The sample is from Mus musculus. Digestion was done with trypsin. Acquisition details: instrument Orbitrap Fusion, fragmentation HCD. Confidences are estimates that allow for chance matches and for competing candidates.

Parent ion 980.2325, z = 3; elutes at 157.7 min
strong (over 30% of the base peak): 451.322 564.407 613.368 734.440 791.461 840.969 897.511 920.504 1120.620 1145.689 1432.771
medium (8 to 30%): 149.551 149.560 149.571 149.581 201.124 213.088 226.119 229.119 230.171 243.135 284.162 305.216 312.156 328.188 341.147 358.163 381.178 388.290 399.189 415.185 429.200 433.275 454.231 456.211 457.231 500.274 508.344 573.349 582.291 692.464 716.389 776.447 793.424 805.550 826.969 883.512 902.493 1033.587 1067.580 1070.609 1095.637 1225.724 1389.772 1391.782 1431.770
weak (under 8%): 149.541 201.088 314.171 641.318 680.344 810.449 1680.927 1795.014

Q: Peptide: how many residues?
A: 17 residues long.

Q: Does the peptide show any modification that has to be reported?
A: Yes, it is modified: a TMTpro tag on the N-terminus, carbamidomethylation on C2, a TMTpro tag on K5 and a TMTpro tag on K17.

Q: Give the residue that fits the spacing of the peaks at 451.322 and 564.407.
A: Peak-to-peak difference 113.085; matches leucine or isoleucine (L/I), residue mass 113.084.

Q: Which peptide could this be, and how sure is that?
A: [TMTpro]-QC[Carbamidomethyl]SLK[TMTpro]PTQEIPQDLQIK[TMTpro]
ID confidence: 99%

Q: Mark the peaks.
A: {"internal SL": 201.124, "internal PQ": 226.119, "internal DL": 229.119, "internal EI": 243.135, "intact tag": 305.216, "internal PQD": 341.147, "b1": 433.275, "y1": 451.322, "internal IPQD": 454.231, "internal PTQE": 456.211, "y2": 564.407, "y7²⁺": 573.349, "internal PQDLQ": 582.291, "b5²⁺": 613.368, "b3": 680.344, "y3": 692.464, "b8²⁺": 776.447, "b4": 793.424, "y4": 805.550, "b9²⁺": 840.969, "b10²⁺": 897.511, "b13²⁺": 1067.580, "y7": 1145.689, "b5": 1225.724, "b9": 1680.927}